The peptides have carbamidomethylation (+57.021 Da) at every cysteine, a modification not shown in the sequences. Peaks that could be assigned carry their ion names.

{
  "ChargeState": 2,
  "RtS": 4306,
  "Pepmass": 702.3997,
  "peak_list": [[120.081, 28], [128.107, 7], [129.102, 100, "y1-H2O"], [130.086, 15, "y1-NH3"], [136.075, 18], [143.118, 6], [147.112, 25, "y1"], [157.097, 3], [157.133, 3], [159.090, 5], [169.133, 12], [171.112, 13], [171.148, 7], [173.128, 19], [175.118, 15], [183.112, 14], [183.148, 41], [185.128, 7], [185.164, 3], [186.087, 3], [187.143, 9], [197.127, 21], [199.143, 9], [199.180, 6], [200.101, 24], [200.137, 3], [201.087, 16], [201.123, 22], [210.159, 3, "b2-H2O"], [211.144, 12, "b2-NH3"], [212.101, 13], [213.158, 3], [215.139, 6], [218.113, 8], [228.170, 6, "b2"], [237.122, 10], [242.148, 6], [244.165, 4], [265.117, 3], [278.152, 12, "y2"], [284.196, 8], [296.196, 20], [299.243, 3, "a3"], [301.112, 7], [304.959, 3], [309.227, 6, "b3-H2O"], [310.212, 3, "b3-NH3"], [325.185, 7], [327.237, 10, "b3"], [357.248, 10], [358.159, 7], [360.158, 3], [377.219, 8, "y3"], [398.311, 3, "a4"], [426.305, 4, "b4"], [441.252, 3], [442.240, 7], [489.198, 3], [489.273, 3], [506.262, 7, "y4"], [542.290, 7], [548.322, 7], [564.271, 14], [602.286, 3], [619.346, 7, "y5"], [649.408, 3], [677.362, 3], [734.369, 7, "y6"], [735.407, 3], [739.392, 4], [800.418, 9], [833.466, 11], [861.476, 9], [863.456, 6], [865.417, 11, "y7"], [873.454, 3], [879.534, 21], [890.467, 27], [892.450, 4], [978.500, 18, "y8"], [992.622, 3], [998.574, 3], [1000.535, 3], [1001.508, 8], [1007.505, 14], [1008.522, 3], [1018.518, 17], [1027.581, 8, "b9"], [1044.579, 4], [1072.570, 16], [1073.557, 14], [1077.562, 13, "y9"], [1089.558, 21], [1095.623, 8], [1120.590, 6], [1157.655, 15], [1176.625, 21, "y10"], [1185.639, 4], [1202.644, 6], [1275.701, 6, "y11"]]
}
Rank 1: KVVVLMDLEVMK, confident
Modifications: none
Chemical formula: C63H114N14O17S2
Theoretical neutral mass: 1402.7928 Da
Intensity explained: 30%
Bonds covered: 11 of 11
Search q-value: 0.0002
Taxon: Mus musculus
Observed mass: 1402.785 Da
Order not fixed by the main ion series: none

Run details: Species: Mus musculus. The sample: material: male germ cells; fraction: fraction 4. Digestion of the proteins employed trypsin. Instrument = Q Exactive HF; fragmentation = HCD.